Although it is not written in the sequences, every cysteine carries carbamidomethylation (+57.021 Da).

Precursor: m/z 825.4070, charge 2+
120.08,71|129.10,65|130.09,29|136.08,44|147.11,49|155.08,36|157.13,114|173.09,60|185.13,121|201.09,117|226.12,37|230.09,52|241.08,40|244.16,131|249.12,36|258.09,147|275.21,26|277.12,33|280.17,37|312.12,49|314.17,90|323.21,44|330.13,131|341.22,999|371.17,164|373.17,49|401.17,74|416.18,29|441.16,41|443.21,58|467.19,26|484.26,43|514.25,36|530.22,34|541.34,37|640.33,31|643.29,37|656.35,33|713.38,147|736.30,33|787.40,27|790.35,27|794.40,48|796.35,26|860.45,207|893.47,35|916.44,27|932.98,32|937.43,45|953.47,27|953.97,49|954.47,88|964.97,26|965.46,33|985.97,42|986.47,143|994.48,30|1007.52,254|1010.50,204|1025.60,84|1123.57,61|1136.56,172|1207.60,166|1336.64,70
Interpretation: IAEEAEFFGDTVPPK - confident
PTMs: none
Precursor mass error: +0.6 ppm
Explained intensity: 67%
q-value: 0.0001
Protein: Phosphotransferase (KIW84_070475, A0A9D4VGX1)
Residues: 334-348
Observed mass: 1648.799 Da
Stretches of unproven order: I1-A2, T11-V12
What each peak is: {"341.22": "y3", "1007.52": "y9", "860.45": "y8", "1136.56": "y10", "1207.60": "y11", "713.38": "y7", "330.13": "internal AEE", "244.16": "y2", "185.13": "b2", "201.09": "internal AE", "157.13": "a2", "314.17": "b3", "401.17": "internal AEEA", "120.08": "imm. F", "1336.64": "y12", "129.10": "y1-H2O", "173.09": "internal AE-CO", "443.21": "b4", "373.17": "internal GDTV", "312.12": "internal AEE-H2O", "147.11": "y1", "937.43": "b8", "323.21": "y3-H2O", "541.34": "y5", "643.29": "b6", "249.12": "internal EF-CO", "514.25": "b5", "656.35": "y6", "277.12": "internal EF", "130.09": "y1-NH3", "790.35": "b7", "467.19": "internal FFGD"}

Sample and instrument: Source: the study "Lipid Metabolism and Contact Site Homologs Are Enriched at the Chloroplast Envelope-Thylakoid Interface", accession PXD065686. This sample is of Lathyrus oleraceus origin. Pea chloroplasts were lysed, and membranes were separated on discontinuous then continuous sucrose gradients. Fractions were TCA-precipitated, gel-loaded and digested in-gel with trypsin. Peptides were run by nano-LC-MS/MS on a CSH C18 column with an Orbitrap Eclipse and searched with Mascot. Sample conditions: material: chloroplast membrane fraction; extract: sucrose gradient membrane fraction, in-gel tryptic digest. Proteins were subjected to digestion with trypsin. The instrument in this experiment was Orbitrap Eclipse.